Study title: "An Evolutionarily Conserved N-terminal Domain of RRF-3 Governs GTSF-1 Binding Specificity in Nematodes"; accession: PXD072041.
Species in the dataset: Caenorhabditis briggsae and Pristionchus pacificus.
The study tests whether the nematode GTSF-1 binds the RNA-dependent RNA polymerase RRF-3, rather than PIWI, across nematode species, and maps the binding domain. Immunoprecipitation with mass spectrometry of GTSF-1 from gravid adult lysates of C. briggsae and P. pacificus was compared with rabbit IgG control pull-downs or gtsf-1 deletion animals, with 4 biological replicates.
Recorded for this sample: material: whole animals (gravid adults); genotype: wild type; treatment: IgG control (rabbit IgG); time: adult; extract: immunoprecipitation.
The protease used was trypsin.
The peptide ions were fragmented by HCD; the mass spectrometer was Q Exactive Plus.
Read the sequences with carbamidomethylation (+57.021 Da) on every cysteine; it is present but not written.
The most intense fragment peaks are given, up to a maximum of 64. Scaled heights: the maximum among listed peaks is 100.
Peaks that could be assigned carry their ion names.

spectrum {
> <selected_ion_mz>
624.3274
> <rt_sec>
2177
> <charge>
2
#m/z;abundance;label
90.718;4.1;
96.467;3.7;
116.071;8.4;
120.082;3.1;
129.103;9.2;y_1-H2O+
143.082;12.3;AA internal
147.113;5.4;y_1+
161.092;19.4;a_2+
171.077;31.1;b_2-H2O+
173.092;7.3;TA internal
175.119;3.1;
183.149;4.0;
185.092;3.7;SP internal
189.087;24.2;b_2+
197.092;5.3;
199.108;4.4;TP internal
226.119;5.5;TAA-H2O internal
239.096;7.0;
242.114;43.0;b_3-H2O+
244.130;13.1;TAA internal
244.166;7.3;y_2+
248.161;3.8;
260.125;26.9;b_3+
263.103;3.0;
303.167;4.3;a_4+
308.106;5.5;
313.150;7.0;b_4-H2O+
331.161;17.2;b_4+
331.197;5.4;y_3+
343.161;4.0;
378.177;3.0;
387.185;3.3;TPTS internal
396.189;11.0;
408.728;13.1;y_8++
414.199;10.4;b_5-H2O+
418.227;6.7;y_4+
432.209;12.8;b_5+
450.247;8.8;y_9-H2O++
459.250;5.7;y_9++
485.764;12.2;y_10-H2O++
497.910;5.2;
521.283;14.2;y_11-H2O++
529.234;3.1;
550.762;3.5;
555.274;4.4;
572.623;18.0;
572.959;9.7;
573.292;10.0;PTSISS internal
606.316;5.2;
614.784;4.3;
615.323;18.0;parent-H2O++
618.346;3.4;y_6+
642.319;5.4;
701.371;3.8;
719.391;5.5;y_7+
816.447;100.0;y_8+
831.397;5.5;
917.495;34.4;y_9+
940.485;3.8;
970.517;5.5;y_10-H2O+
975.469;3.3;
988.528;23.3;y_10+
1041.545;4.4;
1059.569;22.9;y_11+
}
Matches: {"STAATPTSISSPK": "99%"}
Chemical formula: C52H90N14O21
Calculated monoisotopic mass: 1246.6405 Da
Matched intensity: 79%
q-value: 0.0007
Species: Pristionchus pacificus
Measured neutral mass: 1246.640 Da
Stretches of unproven order: S1-T2, S8-I9